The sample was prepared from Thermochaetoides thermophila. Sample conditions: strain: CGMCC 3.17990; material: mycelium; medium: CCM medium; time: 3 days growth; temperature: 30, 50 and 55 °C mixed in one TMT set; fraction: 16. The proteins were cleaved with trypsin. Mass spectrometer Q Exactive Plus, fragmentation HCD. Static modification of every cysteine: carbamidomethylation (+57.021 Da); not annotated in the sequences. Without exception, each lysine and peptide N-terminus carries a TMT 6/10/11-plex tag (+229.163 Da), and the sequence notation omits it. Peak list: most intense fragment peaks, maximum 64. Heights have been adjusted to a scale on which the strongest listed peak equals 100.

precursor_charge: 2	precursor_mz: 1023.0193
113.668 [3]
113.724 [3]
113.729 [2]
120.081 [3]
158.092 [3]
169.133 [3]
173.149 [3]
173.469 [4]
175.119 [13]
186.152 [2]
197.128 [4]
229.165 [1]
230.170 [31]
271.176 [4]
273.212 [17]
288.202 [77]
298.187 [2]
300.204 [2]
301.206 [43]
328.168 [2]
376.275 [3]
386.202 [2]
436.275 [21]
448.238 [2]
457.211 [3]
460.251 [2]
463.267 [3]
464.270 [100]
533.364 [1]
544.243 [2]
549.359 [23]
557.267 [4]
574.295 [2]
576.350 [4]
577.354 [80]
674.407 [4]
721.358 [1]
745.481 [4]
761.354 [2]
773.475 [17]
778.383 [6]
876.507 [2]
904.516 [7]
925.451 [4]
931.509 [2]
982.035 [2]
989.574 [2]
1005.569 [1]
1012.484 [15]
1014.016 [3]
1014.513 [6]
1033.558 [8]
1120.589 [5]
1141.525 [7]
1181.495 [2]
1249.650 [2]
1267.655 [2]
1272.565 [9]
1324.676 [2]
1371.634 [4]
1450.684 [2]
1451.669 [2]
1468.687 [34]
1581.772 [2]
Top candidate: AYLPVMESFGFNGDLR (prob. 0.99)
Modified residues: only the fixed ones
Monoisotopic mass: 2044.0291 Da
Matched intensity: 93%
Cleavages seen: 14 of 15
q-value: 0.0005
Source protein: Elongation factor 2 (CTHT_0033570, G0S5T7)
Measured neutral mass: 2044.024 Da
Stretches of unproven order: G13-D14
Fragment ions: 175.119 -> y1, 288.202 -> y2, 460.251 -> y4, 574.295 -> y5, 721.358 -> y6, 778.383 -> y7, 925.451 -> y8, 1012.484 -> y9, 1141.525 -> y10, 1272.565 -> y11, 1371.634 -> y12, 1468.687 -> y13, 1581.772 -> y14, 301.206 -> b1, 464.270 -> b2, 577.354 -> b3, 674.407 -> b4, 773.475 -> b5, 904.516 -> b6, 1033.558 -> b7, 1120.589 -> b8, 1267.655 -> b9, 1324.676 -> b10, 158.092 -> y1-NH3, 271.176 -> y2-NH3, 386.202 -> y3-NH3, 557.267 -> y5-NH3, 761.354 -> y7-NH3, 1450.684 -> y13-H2O, 1451.669 -> y13-NH3, 1249.650 -> b9-H2O, 273.212 -> a1, 436.275 -> a2, 549.359 -> a3, 745.481 -> a5, 1014.016 -> precursor-H2O^2, 1014.513 -> precursor-NH3^2, 169.133 -> PV-CO internal, 197.128 -> PV internal, 328.168 -> PVM internal, 457.211 -> PVME internal, 544.243 -> PVMES internal, 120.081 -> imm F, 230.170 -> intact tag